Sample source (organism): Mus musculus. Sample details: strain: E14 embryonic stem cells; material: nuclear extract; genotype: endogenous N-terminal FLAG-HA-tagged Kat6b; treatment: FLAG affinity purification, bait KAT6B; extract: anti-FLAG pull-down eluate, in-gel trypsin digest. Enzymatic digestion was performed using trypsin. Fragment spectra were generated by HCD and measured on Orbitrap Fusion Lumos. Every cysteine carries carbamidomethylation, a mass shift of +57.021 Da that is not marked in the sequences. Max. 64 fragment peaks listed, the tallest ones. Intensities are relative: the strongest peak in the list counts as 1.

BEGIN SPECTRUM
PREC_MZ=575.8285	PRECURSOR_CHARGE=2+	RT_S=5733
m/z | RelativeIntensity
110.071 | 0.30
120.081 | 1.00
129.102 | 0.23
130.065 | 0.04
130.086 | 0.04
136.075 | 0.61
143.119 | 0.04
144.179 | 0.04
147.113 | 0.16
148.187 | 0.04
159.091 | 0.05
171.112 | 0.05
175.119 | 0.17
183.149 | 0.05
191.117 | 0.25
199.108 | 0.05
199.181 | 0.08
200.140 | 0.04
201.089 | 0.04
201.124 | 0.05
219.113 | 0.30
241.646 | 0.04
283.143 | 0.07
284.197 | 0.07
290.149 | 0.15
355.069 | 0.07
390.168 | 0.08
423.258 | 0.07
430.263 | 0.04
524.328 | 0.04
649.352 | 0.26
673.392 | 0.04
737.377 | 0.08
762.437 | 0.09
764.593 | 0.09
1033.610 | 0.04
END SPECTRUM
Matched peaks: 120.08: imm. F, 129.10: y1-18, 130.09: y1-17, 136.08: imm. Y, 143.12: int AV-28, 147.11: y1, 171.11: int AV, 191.12: a2, 219.11: b2, 284.20: int AVL, 290.15: b3, 423.26: y3, 649.35: y5, 762.44: y6
ID: FAAVLPEYLK (prob. 0.99)
Modified residues: none; Elemental formula: C57H87N11O14; Mass error: -0.8 ppm; Matched intensity: 68%; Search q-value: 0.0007; Source protein: Condensin-2 complex subunit G2 (Ncapg2, Q6DFV1); Position in protein: 647-656; Organism: Mus musculus; Precursor neutral mass: 1149.642 Da